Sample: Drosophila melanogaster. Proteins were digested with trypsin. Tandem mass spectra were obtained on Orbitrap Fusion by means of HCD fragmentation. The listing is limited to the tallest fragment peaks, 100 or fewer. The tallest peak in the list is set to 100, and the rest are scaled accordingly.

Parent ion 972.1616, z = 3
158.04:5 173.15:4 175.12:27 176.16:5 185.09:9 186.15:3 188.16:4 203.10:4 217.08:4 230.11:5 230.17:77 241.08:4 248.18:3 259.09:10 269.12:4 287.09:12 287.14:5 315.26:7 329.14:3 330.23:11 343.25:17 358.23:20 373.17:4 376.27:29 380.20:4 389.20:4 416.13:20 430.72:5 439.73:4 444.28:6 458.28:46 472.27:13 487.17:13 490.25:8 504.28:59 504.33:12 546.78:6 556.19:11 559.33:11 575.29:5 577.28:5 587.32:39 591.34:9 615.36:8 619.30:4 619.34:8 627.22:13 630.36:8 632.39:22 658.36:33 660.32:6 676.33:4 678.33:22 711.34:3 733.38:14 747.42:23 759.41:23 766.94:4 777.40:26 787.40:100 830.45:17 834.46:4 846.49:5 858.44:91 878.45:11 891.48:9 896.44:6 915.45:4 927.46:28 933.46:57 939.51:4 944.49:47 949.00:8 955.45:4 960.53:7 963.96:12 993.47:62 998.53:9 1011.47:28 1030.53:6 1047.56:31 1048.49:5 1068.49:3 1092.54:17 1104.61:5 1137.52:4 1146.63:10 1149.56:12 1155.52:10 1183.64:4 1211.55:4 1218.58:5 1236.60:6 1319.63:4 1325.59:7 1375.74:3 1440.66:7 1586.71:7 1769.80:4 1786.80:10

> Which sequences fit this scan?
[TMT6plex]-MESTVTDVGSTTTTQVSNVDQQK[TMT6plex]
Est. probability: 99%
Alternatives: none found

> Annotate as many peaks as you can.
230.17 (tag ion) | 329.14 (int NVD) | 373.17 (int TDVG) | 376.27 (y1) | 389.20 (int STVT) | 490.25 (b2) | 504.33 (y2) | 577.28 (b3) | 615.36 (y3-NH3) | 632.39 (y3) | 660.32 (b4-H2O) | 678.33 (b4) | 747.42 (y4) | 777.40 (b5) | 846.49 (y5) | 878.45 (b6) | 960.53 (y6) | 993.47 (b7) | 1030.53 (y7-NH3) | 1047.56 (y7) | 1092.54 (b8) | 1146.63 (y8) | 1149.56 (b9) | 1218.58 (b10-H2O) | 1236.60 (b10) | 1319.63 (b11-H2O) | 1375.74 (y10)

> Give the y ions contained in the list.
y1, y2, y3, y4, y5, y6, y7, y8 and y10.

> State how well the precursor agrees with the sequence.
Against the calculated m/z of 972.1620, the error is -0.5 ppm.